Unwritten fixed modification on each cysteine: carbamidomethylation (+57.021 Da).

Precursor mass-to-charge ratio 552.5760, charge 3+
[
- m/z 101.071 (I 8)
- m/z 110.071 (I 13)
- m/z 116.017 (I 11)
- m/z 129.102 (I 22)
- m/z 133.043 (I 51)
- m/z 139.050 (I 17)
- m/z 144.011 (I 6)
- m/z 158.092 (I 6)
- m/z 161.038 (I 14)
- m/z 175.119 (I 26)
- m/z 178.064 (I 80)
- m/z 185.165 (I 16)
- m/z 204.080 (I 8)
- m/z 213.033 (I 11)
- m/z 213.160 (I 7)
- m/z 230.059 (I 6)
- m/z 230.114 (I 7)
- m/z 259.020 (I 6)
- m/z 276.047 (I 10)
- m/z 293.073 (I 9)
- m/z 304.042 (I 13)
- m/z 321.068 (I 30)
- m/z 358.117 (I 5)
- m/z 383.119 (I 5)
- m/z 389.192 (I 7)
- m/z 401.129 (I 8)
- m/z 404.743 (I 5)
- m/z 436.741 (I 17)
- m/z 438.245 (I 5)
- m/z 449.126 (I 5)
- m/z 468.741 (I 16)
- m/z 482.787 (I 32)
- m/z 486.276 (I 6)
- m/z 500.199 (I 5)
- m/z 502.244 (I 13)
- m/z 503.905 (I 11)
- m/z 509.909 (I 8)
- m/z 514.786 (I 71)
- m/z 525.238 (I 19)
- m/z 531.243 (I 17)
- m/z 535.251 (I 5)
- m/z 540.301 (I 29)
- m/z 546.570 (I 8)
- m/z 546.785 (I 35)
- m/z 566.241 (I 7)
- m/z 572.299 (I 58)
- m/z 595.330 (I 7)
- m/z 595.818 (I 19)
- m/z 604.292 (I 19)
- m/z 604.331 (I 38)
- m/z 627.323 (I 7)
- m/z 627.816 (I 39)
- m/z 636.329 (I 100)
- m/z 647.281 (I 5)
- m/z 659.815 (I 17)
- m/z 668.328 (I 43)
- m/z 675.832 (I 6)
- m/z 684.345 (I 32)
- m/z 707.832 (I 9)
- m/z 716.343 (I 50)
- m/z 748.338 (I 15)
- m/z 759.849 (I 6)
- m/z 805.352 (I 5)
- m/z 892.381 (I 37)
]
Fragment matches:
175.12,y1
566.24,y4
468.74,y7^2
546.79,y9^2
604.29,y10^2
668.33,y11^2
748.34,y12^2
321.07,b2
449.13,b3
158.09,y1-NH3
502.24,y4-CH4SO
436.74,y7-CH4SO^2
514.79,y9-CH4SO^2
572.30,y10-CH4SO^2
636.33,y11-CH4SO^2
659.82,y11-NH3^2
716.34,y12-CH4SO^2
133.04,a1
293.07,a2
531.24,prec-CH4SO^3
546.57,prec-H2O^3
101.07,imm(Q)
Top candidate: CCQDGVTRLPM(+15.99)M(+15.99)R
Confidence: high, 99%
Formula: C63H110N22O22S4 | Calculated mass: 1654.7048 Da | Precursor error: +0.8 ppm | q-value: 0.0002 | Neutral mass: 1654.706 Da | Order not fixed by the main ion series: G5-V6, T7-L9, P10-M12

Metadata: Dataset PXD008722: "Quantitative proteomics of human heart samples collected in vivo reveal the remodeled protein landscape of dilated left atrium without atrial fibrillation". Biological source: Homo sapiens. Sample conditions: material: right atrium biopsy; clinical group: mitral valve regurgitation; fraction: 8. For digestion, trypsin was used. The spectra come from Q Exactive, and fragmentation was by HCD.